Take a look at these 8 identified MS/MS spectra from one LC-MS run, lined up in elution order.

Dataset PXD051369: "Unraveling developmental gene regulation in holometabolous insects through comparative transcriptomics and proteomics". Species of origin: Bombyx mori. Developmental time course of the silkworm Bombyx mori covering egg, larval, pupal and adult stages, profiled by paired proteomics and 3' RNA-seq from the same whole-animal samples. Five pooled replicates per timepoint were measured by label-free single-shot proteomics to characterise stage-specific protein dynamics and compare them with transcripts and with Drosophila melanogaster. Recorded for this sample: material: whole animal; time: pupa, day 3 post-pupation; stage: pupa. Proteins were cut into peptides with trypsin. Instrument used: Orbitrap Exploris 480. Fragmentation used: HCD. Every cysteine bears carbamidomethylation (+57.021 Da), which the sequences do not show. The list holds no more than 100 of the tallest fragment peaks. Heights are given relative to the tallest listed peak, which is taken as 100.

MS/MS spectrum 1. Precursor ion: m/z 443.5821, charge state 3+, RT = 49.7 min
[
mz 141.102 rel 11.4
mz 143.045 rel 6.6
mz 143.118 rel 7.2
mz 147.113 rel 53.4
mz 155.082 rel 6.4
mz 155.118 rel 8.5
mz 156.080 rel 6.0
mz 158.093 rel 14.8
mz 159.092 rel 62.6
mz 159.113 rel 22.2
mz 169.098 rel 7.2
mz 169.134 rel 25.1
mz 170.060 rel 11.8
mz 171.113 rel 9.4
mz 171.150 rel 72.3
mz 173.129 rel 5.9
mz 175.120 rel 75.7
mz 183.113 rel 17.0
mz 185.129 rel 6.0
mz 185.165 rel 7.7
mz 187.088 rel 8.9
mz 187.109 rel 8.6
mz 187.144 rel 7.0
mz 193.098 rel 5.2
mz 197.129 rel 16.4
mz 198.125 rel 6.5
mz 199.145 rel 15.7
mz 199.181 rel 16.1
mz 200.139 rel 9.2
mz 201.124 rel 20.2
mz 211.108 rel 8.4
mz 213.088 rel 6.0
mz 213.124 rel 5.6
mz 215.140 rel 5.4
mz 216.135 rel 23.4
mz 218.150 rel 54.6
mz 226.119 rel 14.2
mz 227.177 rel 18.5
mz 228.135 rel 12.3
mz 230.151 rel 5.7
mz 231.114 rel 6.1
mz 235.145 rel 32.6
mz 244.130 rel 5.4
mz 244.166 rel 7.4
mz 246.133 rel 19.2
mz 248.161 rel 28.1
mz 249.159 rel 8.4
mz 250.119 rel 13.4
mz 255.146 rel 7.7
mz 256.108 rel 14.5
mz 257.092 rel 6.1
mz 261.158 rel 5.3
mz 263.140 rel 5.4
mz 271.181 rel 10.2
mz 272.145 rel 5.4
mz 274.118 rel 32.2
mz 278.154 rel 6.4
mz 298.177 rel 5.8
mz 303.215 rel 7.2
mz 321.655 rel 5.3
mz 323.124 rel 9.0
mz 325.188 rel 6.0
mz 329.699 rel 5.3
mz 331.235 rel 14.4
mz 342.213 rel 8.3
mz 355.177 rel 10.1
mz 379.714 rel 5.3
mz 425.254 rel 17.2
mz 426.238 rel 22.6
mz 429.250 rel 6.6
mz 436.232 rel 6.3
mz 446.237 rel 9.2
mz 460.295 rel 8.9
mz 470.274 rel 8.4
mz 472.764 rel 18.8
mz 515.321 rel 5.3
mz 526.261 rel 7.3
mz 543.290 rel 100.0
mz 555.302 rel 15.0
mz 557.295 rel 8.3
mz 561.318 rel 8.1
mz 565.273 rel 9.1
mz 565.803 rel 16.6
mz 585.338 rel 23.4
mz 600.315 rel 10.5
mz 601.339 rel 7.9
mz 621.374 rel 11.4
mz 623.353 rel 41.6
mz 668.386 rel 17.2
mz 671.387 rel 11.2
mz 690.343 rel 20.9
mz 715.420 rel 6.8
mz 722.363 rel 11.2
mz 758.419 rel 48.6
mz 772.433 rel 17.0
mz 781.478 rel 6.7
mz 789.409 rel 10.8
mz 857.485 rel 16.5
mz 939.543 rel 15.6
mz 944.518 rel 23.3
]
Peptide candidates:
1. VVWSVSKPAAER | high
Formula: C60H97N17O17 | Matched intensity: 33% | Order not shown by the fragments: A9-E11
Annotated peaks: y1 175.12 | y4 446.24 | y5 543.29 | y6 671.39 | y7 758.42 | y7++ 379.71 | y8 857.49 | y8++ 429.25 | y9 944.52 | y9++ 472.76 | y10++ 565.80 | b2 199.15 | y1-NH3 158.09 | y5-NH3 526.26 | y5-H2O++ 263.14 | y10-NH3++ 557.30 | a2 171.15 | immonium W 159.09

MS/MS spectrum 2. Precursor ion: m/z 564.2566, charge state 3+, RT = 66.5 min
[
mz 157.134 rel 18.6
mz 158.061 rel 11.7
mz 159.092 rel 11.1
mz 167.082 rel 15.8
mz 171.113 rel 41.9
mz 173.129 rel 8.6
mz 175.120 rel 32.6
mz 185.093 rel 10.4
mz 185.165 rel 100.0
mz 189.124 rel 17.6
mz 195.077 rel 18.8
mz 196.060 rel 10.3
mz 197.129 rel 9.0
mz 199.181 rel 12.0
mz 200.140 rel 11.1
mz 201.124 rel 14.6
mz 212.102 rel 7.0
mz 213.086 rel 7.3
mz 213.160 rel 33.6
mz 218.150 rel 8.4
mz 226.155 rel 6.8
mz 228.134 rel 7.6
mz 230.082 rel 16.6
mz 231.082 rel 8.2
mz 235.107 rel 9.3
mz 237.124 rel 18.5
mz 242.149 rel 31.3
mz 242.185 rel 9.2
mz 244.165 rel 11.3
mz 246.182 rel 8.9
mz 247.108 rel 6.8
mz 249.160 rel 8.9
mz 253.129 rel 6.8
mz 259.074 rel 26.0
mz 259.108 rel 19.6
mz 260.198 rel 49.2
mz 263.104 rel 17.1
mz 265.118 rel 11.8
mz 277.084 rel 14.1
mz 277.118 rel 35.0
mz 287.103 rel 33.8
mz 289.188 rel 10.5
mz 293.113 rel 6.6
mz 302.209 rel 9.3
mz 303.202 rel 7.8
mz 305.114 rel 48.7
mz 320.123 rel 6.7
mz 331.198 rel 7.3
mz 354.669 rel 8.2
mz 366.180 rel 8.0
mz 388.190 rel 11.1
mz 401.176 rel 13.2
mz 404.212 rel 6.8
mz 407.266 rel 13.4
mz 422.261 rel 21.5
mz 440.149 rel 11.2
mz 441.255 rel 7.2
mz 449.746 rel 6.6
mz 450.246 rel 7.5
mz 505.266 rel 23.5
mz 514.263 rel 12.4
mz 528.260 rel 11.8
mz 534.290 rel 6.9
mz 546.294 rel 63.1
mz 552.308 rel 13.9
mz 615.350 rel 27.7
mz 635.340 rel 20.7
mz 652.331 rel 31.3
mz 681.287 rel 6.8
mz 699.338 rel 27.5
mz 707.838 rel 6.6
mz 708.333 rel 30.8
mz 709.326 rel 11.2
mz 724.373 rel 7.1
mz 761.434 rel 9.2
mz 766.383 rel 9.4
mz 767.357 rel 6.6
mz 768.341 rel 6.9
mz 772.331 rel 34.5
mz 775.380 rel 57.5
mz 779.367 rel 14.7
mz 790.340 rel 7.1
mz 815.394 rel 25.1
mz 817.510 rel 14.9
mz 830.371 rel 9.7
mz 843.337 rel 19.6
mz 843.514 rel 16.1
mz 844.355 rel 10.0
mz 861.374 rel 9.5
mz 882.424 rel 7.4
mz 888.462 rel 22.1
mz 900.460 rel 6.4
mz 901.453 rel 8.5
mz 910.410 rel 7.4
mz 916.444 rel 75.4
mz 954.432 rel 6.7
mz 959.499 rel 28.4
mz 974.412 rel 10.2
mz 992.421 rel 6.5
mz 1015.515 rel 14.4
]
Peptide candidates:
1. EM(ox)LREDAMM(ox)EYLK | fairly high
Formula: C70H115N17O25S3 | Matched intensity: 17% | Order not shown by the fragments: E1-M2, L3-D6, E10-Y11, L12-K13
Annotated peaks: y2 260.20 | y4 552.31 | y5 699.34 | y6 830.37 | y11++ 707.84 | b2 277.08 | b6 790.34 | b7 861.37 | b8 992.42 | y2-H2O 242.19 | y4-H2O 534.29 | y5-CH4SO 635.34 | y6-CH4SO 766.38 | b2-CH4SO 213.09 | b2-H2O 259.07 | b4-H2O 528.26 | b6-H2O 772.33 | b7-NH3 844.36 | b8-H2O 974.41
Probable second peptide in the scan: IVTYFTDAAK (2+, m/z 564.80): b2 213.16 | y2 218.15 | y3 289.19 | y4 404.21 | y6 652.33 | y7 815.39 | y8 916.44 | y9 1015.52

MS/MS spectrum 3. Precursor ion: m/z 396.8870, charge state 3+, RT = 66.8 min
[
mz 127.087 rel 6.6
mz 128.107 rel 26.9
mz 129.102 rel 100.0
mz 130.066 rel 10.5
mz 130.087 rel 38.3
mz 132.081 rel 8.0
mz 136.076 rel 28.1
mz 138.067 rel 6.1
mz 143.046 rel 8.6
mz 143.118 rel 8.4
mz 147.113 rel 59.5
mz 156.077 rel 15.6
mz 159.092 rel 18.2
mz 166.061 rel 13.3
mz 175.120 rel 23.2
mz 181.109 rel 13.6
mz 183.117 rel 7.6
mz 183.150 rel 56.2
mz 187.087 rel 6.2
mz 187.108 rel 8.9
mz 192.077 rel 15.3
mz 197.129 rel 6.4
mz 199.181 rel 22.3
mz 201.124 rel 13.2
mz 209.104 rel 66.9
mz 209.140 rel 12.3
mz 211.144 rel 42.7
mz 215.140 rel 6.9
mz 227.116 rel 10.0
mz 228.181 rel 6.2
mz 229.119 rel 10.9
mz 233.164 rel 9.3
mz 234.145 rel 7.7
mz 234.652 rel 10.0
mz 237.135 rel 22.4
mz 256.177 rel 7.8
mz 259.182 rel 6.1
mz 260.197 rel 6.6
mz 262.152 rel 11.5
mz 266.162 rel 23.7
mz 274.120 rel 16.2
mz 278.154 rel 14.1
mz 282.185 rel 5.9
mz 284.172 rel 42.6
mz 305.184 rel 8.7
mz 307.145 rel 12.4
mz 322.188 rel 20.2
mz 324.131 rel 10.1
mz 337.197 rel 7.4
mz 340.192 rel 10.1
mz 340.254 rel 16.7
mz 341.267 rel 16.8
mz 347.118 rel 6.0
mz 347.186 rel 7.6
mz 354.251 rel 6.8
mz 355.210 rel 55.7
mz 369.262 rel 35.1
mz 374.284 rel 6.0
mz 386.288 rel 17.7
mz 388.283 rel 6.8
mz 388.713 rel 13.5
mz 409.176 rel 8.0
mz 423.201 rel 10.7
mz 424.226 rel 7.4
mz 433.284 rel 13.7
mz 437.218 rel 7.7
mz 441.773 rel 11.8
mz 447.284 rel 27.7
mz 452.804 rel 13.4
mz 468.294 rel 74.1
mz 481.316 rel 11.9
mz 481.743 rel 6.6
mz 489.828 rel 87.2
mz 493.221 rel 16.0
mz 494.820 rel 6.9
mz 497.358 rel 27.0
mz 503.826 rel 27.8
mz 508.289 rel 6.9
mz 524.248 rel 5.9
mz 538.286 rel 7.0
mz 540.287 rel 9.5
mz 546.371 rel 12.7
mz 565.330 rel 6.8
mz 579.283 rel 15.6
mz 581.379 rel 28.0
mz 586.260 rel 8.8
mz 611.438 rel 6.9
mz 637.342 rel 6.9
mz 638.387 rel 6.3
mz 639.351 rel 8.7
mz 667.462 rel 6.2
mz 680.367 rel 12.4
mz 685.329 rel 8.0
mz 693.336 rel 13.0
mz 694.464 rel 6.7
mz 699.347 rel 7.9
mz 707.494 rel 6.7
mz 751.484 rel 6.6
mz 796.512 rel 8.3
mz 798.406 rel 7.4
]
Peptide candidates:
1. LLDAHVYVMK | fairly high
Formula: C55H89N13O14S | Matched intensity: 19% | Order not shown by the fragments: Y7-V8
Annotated peaks: y1 147.11 | y2 278.15 | y4 540.29 | y5 639.35 | y6++ 388.71 | y7++ 424.23 | y8++ 481.74 | y9++ 538.29 | y1-H2O 129.10 | y1-NH3 130.09 | a2 199.18 | immonium Y 136.08
Probable second peptide in the scan: RVIKPLEGLLIAHK (4+, m/z 397.51): b2 256.18 | y2 284.17 | y3 355.21 | b3 369.26 | y4 468.29 | b4 497.36 | y5 581.38 | y6 694.46 | b6 707.49 | y7 751.48

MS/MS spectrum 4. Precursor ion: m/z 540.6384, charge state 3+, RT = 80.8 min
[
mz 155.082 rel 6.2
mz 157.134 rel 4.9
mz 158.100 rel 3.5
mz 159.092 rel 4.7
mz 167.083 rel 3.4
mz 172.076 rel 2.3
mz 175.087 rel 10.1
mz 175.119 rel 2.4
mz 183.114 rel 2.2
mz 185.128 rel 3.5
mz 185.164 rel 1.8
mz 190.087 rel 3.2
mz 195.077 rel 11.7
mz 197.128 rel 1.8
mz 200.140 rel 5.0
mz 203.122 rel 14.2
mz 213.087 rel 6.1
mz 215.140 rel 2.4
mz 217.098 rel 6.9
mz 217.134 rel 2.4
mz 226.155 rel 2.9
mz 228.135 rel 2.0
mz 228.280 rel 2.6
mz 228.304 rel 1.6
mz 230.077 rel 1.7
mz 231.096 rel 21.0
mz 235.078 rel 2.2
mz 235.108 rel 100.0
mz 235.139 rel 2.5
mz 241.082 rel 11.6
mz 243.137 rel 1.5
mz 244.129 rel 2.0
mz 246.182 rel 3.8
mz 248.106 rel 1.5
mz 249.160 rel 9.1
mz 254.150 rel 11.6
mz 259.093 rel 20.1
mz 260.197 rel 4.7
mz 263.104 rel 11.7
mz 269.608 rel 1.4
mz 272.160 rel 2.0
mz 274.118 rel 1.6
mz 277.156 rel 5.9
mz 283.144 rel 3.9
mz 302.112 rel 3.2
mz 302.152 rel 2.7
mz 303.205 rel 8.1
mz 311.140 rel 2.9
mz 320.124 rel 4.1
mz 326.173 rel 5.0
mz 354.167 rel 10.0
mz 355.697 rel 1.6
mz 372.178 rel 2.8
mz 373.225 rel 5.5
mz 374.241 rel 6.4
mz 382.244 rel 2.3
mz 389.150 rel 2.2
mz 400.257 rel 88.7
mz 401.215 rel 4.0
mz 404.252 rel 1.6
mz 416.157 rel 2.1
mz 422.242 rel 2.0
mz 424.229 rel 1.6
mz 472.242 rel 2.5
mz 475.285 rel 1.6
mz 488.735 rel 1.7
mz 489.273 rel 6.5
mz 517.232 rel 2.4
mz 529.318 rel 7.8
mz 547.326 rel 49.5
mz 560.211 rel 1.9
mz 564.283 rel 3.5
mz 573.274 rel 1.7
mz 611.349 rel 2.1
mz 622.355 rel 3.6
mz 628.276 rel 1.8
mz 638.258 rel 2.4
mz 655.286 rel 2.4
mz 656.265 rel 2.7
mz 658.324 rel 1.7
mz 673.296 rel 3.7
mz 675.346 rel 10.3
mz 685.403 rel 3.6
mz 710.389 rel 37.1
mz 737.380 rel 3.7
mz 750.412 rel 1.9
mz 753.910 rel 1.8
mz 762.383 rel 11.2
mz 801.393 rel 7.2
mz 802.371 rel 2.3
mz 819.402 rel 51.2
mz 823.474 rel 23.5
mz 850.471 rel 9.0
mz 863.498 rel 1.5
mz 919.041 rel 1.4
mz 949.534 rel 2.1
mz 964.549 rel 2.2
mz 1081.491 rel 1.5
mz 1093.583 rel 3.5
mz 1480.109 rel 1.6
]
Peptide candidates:
1. IAVDKETLQFASGLK | fairly high
Formula: C73H122N18O23 | Matched intensity: 4% | Order not shown by the fragments: V3-D4, S12-G13, L14-K15
Annotated peaks: y2 260.20 | y4 404.25 | y5 475.29 | y6 622.36 | y7 750.41 | y8 863.50 | y9 964.55 | y10 1093.58 | y11++ 611.35 | y14++ 753.91 | b2 185.13 | a2 157.13
Probable second peptide in the scan: EELYFPGVK (2+, m/z 541.28): y2 246.18 | b2 259.09 | y3 303.21 | b3 372.18 | y4 400.26 | y5 547.33 | y6 710.39 | y7 823.47

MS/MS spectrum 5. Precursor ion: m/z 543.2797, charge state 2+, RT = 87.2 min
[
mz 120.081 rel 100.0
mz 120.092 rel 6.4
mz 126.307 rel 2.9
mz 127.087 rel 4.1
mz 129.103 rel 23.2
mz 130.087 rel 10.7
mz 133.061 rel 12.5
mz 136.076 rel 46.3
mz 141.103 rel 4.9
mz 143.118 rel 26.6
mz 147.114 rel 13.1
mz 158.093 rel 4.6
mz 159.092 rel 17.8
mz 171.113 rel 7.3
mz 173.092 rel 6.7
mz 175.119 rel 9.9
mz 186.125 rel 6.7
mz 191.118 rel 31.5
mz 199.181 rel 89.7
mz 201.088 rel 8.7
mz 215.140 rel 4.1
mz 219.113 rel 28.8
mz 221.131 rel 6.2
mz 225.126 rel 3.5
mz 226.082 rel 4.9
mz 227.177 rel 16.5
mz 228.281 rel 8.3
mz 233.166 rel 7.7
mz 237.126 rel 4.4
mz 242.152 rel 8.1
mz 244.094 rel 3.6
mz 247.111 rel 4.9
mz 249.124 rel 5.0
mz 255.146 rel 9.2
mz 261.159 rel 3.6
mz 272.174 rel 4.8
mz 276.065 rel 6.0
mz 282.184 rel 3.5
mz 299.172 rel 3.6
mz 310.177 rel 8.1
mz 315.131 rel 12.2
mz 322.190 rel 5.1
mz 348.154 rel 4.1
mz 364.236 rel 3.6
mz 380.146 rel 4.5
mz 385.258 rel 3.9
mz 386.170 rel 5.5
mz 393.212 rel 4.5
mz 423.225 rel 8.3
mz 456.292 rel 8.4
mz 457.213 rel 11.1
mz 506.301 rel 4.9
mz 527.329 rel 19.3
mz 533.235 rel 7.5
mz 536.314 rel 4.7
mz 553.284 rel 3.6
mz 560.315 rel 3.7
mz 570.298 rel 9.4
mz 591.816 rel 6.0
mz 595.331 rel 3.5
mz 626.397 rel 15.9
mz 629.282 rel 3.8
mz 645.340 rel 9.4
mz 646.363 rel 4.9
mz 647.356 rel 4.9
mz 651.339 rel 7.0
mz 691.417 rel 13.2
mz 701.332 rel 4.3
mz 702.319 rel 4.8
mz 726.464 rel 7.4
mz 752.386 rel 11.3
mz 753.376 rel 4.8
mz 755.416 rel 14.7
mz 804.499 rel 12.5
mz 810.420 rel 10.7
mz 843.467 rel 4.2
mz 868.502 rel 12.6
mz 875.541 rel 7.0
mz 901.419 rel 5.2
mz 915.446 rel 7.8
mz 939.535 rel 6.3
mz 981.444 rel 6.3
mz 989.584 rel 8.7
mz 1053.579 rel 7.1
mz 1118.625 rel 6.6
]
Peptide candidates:
1. GLYTDLFEK | high
Formula: C51H76N10O16 | Matched intensity: 30% | Order not shown by the fragments: G1-L2, F7-E8
Annotated peaks: y1 147.11 | y3 423.23 | y4 536.31 | y5 651.34 | y6 752.39 | y7 915.45 | b2 171.11 | y1-H2O 129.10 | y1-NH3 130.09 | a2 143.12 | internal YTD 380.15 | immonium F 120.08 | immonium Y 136.08
Probable second peptide in the scan: IQEEEAAQVVAALPR (3+, m/z 541.96): y1 175.12 | b2 242.15 | y2 272.17 | y3 385.26 | y4 456.29 | y5 527.33 | y6 626.40 | b5 629.28

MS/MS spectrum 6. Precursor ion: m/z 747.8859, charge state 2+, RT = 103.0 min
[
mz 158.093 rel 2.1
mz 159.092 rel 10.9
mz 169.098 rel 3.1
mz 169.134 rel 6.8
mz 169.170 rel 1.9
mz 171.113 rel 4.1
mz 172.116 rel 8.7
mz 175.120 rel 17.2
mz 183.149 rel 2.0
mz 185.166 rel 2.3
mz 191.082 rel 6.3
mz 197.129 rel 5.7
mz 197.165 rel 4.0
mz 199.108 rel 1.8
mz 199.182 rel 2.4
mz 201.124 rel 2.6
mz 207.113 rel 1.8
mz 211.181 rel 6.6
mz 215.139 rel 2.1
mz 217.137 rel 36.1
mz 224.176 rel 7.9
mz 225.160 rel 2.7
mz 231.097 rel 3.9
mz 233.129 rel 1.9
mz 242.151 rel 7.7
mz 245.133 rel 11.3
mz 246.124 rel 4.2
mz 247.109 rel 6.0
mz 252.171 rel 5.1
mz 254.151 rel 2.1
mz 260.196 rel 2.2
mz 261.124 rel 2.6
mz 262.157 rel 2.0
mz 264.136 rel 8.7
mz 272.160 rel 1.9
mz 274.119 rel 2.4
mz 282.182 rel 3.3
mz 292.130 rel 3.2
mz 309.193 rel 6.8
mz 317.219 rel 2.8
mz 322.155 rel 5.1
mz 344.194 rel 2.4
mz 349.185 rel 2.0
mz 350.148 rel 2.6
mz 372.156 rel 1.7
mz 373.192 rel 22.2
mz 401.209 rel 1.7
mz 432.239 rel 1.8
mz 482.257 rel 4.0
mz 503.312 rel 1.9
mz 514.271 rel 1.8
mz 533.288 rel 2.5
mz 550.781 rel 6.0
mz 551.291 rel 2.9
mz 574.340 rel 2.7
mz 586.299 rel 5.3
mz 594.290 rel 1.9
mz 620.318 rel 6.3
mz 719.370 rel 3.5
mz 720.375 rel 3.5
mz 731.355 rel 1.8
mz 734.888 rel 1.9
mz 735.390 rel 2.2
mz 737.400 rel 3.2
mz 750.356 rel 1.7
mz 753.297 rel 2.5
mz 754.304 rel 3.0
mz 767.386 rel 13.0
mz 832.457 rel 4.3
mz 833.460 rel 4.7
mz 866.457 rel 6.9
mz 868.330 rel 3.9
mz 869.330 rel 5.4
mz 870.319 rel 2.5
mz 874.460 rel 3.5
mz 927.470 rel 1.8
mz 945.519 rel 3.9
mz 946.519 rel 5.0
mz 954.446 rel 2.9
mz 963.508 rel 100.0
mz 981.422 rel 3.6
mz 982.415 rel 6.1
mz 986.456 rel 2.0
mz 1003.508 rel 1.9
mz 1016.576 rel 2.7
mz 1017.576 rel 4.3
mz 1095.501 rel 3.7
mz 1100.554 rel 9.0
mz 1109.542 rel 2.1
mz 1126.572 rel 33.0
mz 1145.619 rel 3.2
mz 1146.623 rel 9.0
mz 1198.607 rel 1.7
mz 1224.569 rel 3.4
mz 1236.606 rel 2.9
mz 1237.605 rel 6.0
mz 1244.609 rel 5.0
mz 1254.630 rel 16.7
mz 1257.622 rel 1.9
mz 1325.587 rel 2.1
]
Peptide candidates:
1. YWEALIQLESSR | fairly high
Formula: C68H103N17O21 | Matched intensity: 9% | Order not shown by the fragments: Y1-W2, A4-L5, Q7-E9
Annotated peaks: y1 175.12 | y3 349.19 | y6 719.37 | y7 832.46 | y9 1016.58 | y10 1145.62 | b2 350.15 | y1-NH3 158.09 | a2 322.16 | immonium W 159.09

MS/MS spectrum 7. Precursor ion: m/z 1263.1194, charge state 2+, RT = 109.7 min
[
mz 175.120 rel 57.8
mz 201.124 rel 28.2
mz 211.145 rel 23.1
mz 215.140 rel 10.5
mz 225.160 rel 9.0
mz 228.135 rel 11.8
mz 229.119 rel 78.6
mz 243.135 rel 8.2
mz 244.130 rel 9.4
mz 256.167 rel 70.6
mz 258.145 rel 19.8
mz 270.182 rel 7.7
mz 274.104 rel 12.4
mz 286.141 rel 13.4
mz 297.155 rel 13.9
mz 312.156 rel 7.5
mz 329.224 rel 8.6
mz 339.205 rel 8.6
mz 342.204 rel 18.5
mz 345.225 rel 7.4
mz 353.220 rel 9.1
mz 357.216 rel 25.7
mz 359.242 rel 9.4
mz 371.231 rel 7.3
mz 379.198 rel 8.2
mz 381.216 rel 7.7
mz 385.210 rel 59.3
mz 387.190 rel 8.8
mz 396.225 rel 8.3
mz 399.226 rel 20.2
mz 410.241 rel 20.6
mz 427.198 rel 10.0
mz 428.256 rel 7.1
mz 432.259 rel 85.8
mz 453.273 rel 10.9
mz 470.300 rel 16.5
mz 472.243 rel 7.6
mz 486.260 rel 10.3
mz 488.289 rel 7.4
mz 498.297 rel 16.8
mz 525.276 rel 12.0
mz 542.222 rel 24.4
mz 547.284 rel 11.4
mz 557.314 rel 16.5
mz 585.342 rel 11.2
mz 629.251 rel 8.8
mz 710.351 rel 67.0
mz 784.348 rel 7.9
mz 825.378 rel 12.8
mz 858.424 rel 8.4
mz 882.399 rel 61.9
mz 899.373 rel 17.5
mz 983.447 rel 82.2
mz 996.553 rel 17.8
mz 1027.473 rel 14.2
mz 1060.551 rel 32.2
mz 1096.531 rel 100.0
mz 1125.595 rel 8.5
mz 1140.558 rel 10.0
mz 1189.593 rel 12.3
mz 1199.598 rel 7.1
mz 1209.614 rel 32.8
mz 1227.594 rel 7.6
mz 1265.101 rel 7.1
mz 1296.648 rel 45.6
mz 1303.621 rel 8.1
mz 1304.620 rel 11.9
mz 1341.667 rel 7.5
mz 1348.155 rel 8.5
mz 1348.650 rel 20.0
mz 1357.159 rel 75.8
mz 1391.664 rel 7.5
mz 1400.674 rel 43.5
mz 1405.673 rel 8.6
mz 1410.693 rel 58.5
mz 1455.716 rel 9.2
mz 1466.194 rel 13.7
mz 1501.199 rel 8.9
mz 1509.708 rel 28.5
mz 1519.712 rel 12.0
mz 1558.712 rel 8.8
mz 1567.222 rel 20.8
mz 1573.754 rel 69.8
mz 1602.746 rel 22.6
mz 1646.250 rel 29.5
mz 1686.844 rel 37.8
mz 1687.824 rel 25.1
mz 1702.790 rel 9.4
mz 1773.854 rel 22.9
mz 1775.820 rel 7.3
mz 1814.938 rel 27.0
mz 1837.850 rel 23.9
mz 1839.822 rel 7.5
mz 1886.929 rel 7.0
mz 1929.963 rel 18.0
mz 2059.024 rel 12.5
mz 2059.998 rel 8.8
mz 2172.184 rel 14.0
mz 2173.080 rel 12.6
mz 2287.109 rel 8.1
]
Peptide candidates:
1. SIGVAFIGNFNTDEPSGAM(ox)LEALR | high
Formula: C110H173N29O37S | Matched intensity: 21% | Order not shown by the fragments: S1-I2, F6-I7, G8-F10, P15-L20, A22-L23
Annotated peaks: y1 175.12 | y3 359.24 | y4 488.29 | y10 1060.55 | y11 1189.59 | y12 1304.62 | y13 1405.67 | y14 1519.71 | y17 1837.85 | b2 201.12 | b3 258.15 | b4 357.22 | b5 428.26 | y10-CH4SO 996.55 | y11-CH4SO 1125.60 | y13-CH4SO 1341.67 | y14-CH4SO 1455.72 | y15-NH3++ 825.38 | y16-NH3++ 882.40 | y17-CH4SO 1773.85 | y18-CH4SO 1886.93 | b4-H2O 339.21 | b5-H2O 410.24 | b6-H2O 557.31

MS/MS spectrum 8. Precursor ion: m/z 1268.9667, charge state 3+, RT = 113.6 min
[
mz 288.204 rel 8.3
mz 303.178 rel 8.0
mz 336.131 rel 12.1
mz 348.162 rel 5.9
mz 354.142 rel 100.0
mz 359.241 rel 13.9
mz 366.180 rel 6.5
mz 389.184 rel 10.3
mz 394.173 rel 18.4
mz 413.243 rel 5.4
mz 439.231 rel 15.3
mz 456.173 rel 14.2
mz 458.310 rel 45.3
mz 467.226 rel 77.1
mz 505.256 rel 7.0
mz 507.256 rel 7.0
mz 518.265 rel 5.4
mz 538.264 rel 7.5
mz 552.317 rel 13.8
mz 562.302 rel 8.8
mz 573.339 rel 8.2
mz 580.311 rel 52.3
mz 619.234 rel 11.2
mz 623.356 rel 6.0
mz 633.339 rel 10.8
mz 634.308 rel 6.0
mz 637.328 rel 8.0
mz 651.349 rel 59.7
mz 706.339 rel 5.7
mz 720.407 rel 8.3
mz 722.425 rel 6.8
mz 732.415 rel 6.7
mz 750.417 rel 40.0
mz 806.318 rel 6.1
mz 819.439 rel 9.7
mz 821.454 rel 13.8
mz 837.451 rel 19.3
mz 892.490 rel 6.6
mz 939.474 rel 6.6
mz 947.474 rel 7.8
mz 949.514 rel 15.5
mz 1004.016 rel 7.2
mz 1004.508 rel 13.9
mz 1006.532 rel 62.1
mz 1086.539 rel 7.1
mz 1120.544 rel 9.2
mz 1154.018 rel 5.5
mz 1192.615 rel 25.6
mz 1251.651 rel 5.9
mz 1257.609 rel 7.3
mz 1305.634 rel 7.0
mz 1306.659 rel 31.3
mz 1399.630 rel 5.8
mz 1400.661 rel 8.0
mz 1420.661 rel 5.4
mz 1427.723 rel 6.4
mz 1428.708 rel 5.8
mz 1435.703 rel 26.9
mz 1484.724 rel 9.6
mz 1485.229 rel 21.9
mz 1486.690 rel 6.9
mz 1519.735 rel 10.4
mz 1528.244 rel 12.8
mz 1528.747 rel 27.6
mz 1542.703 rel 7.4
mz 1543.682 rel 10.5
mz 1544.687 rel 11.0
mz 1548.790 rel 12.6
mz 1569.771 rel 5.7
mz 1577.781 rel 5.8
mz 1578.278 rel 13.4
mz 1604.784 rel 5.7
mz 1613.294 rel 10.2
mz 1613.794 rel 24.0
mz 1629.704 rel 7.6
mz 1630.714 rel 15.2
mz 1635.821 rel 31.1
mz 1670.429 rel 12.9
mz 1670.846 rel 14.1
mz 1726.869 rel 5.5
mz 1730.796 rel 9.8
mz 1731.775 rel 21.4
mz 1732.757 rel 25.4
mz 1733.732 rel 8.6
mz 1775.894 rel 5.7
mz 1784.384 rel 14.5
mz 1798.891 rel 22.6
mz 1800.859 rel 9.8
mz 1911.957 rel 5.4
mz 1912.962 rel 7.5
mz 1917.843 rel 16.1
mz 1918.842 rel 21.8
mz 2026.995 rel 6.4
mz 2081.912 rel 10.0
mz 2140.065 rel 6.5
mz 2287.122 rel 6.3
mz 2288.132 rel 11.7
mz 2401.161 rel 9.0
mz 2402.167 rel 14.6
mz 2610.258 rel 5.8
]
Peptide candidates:
1. THDLLAVSPYVAHNFNNLYSLENWGGATFDVALR | high
Formula: C174H254N46O51 | Matched intensity: 70% | Order not shown by the fragments: T1-D3, P9-H13, L33-R34
Annotated peaks: y2 288.20 | y3 359.24 | y4 458.31 | y5 573.34 | y6 720.41 | y7 821.45 | y8 892.49 | y9 949.51 | y10 1006.53 | y11 1192.62 | y12 1306.66 | y13 1435.70 | y14 1548.79 | y15 1635.82 | y16 1798.89 | y17 1911.96 | y19 2140.07 | y20 2287.12 | y21 2401.16 | y26++ 1484.72 | y27++ 1528.24 | y28++ 1577.78 | y29++ 1613.29 | b3 354.14 | b4 467.23 | b5 580.31 | b6 651.35 | b7 750.42 | b8 837.45 | b17++ 947.47 | b18++ 1004.02 | b25++ 1428.71 | y18-H2O++ 1004.51 | y27-NH3++ 1519.74 | y29-NH3++ 1604.78 | b3-H2O 336.13 | b5-H2O 562.30 | b6-H2O 633.34 | b8-H2O 819.44 | b20-NH3++ 1120.54 | a4 439.23 | a5 552.32 | a6 623.36 | a7 722.43 | internal HDL 366.18 | internal DLLA 413.24 | y26++ 13C 1485.23 | y27++ 13C 1528.75 | y28++ 13C 1578.28 | y29++ 13C 1613.79 | y17 13C 1912.96 | y20 13C 2288.13 | y21 13C 2402.17
Probable second peptide in the scan: DDPQYWTSGSYDDWLAEMAGAR (2+, m/z 1267.53): y3 303.18 | b4 456.17 | y5 505.26 | b5 619.23